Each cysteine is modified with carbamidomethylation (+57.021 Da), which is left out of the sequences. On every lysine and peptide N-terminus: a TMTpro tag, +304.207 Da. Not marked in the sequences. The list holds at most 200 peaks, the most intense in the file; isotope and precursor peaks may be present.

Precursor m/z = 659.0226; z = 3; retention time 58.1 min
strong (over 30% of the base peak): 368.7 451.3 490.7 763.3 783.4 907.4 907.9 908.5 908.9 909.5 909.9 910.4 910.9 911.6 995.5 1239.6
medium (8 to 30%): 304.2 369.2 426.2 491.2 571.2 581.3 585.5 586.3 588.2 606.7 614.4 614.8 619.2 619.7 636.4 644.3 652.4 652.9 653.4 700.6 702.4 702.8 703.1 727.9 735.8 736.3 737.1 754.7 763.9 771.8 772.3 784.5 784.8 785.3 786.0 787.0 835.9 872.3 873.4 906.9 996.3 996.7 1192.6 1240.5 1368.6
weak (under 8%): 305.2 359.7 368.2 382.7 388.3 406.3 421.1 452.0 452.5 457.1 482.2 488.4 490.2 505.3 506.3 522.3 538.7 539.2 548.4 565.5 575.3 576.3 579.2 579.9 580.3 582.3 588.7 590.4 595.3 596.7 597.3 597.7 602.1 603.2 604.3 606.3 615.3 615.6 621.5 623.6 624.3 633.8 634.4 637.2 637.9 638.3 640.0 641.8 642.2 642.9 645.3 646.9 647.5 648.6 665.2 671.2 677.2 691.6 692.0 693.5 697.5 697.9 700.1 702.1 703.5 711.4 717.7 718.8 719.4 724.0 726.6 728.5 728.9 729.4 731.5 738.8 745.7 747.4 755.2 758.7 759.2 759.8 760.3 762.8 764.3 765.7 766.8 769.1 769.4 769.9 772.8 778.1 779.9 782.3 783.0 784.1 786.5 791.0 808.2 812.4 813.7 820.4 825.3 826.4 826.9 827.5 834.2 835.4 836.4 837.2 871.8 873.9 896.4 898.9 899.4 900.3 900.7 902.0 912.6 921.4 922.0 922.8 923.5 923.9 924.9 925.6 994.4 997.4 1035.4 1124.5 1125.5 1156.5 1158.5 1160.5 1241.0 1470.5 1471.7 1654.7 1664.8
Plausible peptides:
1. TVFMPDEDERK (confidence 99%)
Mods: only the fixed ones | Molecular formula: C74[13C]14H141N17[15N]4O27S | Calculated mass: 1974.0378 Da | Matched intensity: 25% | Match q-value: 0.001 | Neutral mass: 1974.046 Da | Order not shown by the fragments: P5-D6
Peak identities: 368.7 (y3^2) | 490.7 (y5^2) | 995.5 (b6) | 1239.6 (b8) | 783.4 (b4) | 763.3 (b10^2) | 451.3 (y1) | 1240.5 (b8 M+1) | 735.8 (y9^2) | 785.3 (y10^2) | 652.4 (b3) | 426.2 (y4^2) | 996.3 (b6 M+1) | 1192.6 (y7) | 1368.6 (b9) | 304.2 (y2^2) | 634.4 (b3-H2O) | 1124.5 (b7) | 505.3 (b2) | 406.3 (b1) | 1125.5 (b7 M+1)

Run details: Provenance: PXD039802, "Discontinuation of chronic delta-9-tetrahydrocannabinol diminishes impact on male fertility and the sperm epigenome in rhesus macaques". The sample was prepared from Macaca mulatta. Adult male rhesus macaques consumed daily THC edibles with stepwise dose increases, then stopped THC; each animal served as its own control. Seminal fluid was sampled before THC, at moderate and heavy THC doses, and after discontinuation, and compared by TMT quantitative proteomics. Conditions of this sample: run type: fraction series; material: seminal fluid; mixed conditions: pre-THC, moderate THC, heavy THC and post-discontinuation samples plus pooled reference. Proteins were subjected to digestion with trypsin. Mass spectrometer used: Orbitrap Fusion. Fragment m/z values are accurate only to about 0.5.